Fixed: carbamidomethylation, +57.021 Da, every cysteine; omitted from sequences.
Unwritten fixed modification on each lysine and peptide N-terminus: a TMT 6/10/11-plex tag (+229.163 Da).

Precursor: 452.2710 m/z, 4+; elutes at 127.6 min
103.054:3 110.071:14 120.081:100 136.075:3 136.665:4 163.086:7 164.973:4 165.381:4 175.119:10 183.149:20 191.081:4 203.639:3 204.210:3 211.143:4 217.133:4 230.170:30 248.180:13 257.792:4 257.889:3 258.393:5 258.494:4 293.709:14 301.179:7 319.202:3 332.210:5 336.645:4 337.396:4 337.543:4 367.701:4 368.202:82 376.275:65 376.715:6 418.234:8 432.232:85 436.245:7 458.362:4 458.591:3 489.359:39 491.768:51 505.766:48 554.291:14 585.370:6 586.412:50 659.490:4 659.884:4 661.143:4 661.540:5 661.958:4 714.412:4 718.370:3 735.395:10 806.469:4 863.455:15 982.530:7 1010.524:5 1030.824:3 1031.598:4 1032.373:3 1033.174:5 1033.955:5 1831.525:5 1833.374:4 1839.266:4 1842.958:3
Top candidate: RFSDQFPLPLK
Chance of being right: 99%
Alternatives: none found
Mods: only the fixed ones; Molecular formula: C80[13C]8H138N18[15N]2O20; Precursor error: -3.1 ppm; Bonds covered: 7 of 10; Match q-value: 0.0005; Protein match: Transportin-1 (Tnpo1, Q8BFY9); Residues: 879-889; Protein's organism: Mus musculus; Residues the ladder does not order: R1-D4
Peak identities: 120.081 (immonium F) | 183.149 (int(PL-CO)) | 211.143 (int(PL)) | 230.170 (intact tag) | 293.709 (y_3²⁺) | 368.202 (b_4²⁺) | 376.275 (y_1) | 432.232 (b_5²⁺) | 489.359 (y_2) | 505.766 (b_6²⁺) | 554.291 (b_7²⁺) | 586.412 (y_3) | 718.370 (b_4-NH3) | 735.395 (b_4) | 863.455 (b_5) | 982.530 (a_6) | 1010.524 (b_6)

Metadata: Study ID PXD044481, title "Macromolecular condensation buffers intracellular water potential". Sample organism: Mus musculus. Sample details: material: primary lung fibroblasts; tmt channels: control, hypoosmotic, hyperosmotic, low temperature, high temperature (duplicates) mixed in one run. Protease used: trypsin. The fragmentation method was HCD, and the measurements were made on Q Exactive.